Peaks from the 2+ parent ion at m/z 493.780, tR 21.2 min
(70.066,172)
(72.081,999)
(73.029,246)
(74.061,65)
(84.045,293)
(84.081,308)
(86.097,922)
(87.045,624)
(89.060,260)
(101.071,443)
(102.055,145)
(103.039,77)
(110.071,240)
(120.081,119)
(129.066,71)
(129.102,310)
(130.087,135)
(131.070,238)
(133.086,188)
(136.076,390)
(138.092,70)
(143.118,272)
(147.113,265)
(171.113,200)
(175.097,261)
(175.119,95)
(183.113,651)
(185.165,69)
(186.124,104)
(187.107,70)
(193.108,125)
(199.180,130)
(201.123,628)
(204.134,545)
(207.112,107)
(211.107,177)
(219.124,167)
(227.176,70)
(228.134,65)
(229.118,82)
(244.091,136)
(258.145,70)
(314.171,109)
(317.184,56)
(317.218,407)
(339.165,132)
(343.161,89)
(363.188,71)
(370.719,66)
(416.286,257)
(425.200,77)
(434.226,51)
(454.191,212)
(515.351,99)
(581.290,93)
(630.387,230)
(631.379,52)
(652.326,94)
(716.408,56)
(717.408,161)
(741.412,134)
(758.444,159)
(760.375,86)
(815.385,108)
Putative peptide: EVQDVVLGK
Estimated probability: 99%
Alternative assignments: nothing close
Elemental formula: C43H75N11O15; Intensity explained: 60%; Protein's organism: Pseudoramibacter alactolyticus; Precursor neutral mass: 985.545 Da
Labelled peaks: 72.08 -> imm(V) | 86.10 -> imm(L/I) | 201.12 -> a2 | 204.13 -> y2 | 101.07 -> imm(Q) | 317.22 -> y3 | 129.10 -> y1-H2O | 84.08 -> imm(K-NH3) | 84.05 -> imm(E-H2O) | 143.12 -> int LG-CO | 147.11 -> y1 | 416.29 -> y4 | 630.39 -> y6 | 454.19 -> b4-H2O | 171.11 -> int LG | 211.11 -> b2-H2O | 758.44 -> y7 | 102.06 -> a1 | 244.09 -> int QD | 130.09 -> y1-NH3 | 741.41 -> y7-NH3 | 339.17 -> b3-H2O | 314.17 -> int DVV | 186.12 -> y2-H2O | 515.35 -> y5 | 652.33 -> b6-H2O | 343.16 -> int VQD | 229.12 -> b2 | 187.11 -> y2-NH3 | 370.72 -> y7-H2O 2+ | 228.13 -> int VQ

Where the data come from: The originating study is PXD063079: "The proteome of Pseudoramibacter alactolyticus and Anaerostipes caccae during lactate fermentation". The study covers Anaerostipes caccae and Pseudoramibacter alactolyticus. Experimental condition: material: cells; time: mid-exponential phase. The digesting enzyme was trypsin. Tandem mass spectra were obtained on Q Exactive by means of HCD fragmentation.